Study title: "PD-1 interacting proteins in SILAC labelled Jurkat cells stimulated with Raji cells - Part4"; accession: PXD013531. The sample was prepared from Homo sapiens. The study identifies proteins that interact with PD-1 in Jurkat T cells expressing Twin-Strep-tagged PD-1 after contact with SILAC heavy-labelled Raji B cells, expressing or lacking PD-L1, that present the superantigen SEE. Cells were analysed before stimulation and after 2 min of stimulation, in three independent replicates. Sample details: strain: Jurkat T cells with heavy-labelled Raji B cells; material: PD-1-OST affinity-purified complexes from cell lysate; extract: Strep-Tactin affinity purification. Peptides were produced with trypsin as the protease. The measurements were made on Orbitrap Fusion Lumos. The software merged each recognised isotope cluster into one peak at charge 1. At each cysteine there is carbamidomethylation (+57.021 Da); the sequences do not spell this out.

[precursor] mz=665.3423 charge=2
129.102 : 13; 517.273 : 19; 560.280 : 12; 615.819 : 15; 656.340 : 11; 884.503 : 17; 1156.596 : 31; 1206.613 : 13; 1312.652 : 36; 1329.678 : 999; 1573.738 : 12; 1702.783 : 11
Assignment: RCEPIAMTVPR
Confidence in the match: 0.60
Also possible: none in contention
Neutral mass: 1328.670 Da
Annotated peaks:
m/z 1329.678: precursor+
m/z 884.503: y_8+
m/z 656.340: precursor-H2O++